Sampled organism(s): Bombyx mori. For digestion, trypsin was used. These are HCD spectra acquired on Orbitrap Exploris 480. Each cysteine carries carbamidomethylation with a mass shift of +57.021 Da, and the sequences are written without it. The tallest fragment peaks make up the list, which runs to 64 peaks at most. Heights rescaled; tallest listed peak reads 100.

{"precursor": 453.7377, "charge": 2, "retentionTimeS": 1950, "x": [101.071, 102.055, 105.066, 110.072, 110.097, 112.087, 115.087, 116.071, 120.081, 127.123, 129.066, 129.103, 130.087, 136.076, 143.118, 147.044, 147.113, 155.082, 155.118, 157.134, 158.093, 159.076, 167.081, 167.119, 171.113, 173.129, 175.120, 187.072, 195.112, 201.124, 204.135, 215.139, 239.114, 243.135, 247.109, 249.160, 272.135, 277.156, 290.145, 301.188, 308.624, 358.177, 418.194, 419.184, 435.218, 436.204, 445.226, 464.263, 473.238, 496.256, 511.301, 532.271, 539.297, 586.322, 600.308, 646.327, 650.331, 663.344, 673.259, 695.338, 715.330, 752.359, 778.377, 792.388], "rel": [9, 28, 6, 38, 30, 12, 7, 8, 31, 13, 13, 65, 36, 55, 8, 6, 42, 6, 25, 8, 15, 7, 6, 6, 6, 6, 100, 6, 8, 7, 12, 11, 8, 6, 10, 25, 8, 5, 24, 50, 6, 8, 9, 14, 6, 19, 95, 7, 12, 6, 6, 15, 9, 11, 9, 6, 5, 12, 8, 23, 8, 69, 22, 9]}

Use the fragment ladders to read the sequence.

Precursor neutral mass is 905.461 Da (m/z 453.7377, charge state 2+).

y ions read from the C-terminal end; the starting point is water plus a proton (19.018):
y1 175.120: +156.102 = R
y2 290.145: +115.025 = D
y3 419.184: +129.039 = E
y4 532.271: +113.087 = L/I
y5 695.338: +163.067 = Y
y6 752.359: +57.021 = G
Subtract the last y ion from the whole peptide (MH+): 154.11 = K with the terminal +26.02

matched_peptide = [+26.0157]-KGYLEDR; calculated_mass = 905.461 Da. Note that the steps do not separate L from I.

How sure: strong
Labelled peaks: y_1 (175.120), y_2 (290.145), y_3 (419.184), y_4 (532.271), y_5 (695.338), y_6 (752.359), b_1 (155.118), y_1-NH3 (158.093), y_2-H2O (272.135), b_2-NH3 (195.112), b_3-NH3 (358.177), b_5-NH3 (600.308), b_6-NH3 (715.330), a_1 (127.123), parent-NH3^2+ (445.226), int(LE-CO) (215.139), int(LE) (243.135), int(YL-CO) (249.160), int(YL) (277.156), imm. E (102.055), imm. R-NH3 (112.087), imm. Y (136.076)